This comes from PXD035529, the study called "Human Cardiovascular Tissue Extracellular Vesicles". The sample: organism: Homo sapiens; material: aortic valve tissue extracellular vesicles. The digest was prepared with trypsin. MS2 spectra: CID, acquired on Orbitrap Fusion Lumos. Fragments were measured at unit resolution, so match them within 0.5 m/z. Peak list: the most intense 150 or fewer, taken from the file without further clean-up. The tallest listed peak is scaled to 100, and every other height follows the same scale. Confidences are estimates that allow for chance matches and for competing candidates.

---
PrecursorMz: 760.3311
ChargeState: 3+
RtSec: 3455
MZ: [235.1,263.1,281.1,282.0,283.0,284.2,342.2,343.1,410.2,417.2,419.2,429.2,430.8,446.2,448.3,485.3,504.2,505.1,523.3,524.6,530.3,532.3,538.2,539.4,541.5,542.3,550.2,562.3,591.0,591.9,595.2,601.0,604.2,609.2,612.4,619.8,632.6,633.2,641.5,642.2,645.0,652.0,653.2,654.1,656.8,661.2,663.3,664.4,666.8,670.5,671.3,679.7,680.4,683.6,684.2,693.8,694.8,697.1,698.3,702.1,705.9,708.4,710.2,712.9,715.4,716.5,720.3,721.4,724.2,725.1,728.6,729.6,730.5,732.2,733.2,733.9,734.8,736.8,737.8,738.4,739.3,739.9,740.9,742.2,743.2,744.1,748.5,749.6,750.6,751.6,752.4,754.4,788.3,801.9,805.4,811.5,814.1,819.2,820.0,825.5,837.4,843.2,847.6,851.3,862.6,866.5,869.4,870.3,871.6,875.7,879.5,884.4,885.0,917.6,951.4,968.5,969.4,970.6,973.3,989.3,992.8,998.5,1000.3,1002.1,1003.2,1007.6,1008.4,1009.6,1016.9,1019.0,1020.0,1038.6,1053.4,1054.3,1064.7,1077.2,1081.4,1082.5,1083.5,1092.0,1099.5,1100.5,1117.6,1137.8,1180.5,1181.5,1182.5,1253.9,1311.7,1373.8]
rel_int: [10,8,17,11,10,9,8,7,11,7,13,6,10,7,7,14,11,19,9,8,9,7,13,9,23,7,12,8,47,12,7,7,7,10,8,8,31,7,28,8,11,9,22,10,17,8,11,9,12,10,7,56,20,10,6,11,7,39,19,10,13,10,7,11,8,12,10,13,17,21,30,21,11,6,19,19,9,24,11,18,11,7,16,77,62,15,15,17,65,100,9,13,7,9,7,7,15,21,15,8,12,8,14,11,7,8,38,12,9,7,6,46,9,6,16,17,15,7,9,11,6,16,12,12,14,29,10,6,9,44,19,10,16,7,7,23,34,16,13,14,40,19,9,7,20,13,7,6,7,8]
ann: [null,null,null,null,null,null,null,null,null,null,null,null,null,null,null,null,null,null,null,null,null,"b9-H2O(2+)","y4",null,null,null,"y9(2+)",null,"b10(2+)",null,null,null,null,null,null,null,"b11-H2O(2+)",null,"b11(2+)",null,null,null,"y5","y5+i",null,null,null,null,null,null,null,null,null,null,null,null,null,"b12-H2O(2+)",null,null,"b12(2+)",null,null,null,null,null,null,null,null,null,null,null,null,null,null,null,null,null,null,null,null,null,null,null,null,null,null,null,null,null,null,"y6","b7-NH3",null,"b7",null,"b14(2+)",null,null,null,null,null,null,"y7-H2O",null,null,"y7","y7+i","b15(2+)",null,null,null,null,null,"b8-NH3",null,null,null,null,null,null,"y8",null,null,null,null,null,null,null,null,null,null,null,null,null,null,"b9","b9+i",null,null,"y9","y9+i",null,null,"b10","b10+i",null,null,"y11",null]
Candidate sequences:
  NNSDQM[Oxidation]VYIVTEDTDDFTR 99%
Modifications: oxidation on M6 | Elemental formula: C94H143N25O39S | Calculated mass: 2277.9696 Da | Mass error: +0.8 ppm | Explained intensity: 23% | Cleavages seen: 9 of 18 | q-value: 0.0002 | Protein match: Phospholipid scramblase 4 (PLSCR4, Q9NRQ2) | Species: Homo sapiens | Observed mass: 2277.971 Da | Stretches of unproven order: N1-V7, D16-R19